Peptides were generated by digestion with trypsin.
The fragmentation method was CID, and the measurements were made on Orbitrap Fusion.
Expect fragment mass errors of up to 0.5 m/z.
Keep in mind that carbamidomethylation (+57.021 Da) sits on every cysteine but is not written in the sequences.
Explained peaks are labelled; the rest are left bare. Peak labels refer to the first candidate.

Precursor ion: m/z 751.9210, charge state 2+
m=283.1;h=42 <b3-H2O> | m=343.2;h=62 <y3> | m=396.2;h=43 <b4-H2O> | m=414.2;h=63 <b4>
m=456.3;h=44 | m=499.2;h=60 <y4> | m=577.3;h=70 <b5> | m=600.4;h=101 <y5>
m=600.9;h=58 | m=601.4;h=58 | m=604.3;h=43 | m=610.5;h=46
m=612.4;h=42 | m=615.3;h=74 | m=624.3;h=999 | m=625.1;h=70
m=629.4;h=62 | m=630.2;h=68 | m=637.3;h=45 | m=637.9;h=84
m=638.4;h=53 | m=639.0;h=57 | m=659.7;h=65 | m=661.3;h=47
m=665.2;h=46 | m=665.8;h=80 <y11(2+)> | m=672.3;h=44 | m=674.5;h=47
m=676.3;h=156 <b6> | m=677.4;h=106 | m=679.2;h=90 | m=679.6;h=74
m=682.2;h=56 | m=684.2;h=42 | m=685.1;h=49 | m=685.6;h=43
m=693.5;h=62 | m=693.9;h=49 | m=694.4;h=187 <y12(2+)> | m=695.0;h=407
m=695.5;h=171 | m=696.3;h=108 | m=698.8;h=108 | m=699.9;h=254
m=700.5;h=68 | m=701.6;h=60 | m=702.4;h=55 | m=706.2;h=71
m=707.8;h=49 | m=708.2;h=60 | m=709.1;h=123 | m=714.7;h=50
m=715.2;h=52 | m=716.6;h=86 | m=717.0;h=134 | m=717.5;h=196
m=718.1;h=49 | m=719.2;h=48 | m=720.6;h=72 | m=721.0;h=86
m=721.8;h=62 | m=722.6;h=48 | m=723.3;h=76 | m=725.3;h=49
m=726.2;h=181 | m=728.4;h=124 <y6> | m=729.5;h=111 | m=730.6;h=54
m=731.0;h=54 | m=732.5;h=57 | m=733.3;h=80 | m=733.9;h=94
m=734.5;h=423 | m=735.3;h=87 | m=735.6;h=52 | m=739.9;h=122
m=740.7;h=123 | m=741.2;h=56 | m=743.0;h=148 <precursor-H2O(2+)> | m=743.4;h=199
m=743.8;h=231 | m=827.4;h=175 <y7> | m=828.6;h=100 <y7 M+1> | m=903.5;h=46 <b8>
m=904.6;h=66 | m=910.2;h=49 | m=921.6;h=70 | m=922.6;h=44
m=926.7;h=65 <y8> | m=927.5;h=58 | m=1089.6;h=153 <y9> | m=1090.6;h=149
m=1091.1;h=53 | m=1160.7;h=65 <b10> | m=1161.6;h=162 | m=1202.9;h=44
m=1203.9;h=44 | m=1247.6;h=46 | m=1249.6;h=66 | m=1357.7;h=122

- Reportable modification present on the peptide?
  No, none.

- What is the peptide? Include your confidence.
  * DGKLYVVQTRPQV (high)